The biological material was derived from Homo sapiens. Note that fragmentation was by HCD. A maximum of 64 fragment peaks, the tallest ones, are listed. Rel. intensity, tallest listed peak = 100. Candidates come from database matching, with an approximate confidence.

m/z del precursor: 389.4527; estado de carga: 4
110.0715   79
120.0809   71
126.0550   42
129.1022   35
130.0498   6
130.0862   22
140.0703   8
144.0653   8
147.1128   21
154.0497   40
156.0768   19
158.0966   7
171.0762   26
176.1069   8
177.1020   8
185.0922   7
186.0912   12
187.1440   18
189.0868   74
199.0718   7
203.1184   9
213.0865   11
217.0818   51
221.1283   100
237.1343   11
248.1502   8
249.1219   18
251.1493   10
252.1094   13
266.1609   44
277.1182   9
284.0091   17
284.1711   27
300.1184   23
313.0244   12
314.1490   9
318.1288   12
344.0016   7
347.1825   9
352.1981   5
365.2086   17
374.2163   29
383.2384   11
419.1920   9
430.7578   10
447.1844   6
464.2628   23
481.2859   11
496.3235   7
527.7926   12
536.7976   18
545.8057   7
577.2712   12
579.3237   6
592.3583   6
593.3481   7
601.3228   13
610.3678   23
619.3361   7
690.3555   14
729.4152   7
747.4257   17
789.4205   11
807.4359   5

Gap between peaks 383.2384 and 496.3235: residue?
Measured gap 113.0851 versus residue mass 113.0841: a match to leucine or isoleucine (L/I).

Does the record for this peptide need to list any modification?
Nope.

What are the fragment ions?
147.1128	y1 +K
284.1711	y2 +H
383.2384	y3 +V
496.3235	y4 +L
610.3678	y5 +N
747.4257	y6 +H
374.2163	y6++
430.7578	y7++ +L
481.2859	y8++ +T
545.8057	y9++ +E
619.3361	y10++ +F
217.0818	b2 +SE
318.1288	b3 +T
129.1022	y1-H2O
130.0862	y1-NH3
266.1609	y2-H2O
536.7976	y9-H2O++
199.0718	b2-H2O
300.1184	b3-H2O
447.1844	b4-H2O
189.0868	a2
221.1283	internal TF-CO
237.1343	internal VH
249.1219	internal TF
251.1493	internal LH
252.1094	internal HN
277.1182	internal FE
352.1981	internal TLH
464.2628	internal HNLV
110.0715	imm H
120.0809	imm F

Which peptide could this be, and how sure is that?
SETFETLHNLVHK (confidence 99%)

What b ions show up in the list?
b2 and b3.

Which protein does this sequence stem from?
Protein canopy homolog 3 (CNPY3, Q9BT09), residues 127 to 139.

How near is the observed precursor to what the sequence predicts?
Calculated m/z 389.4532 implies an error of -1.4 ppm.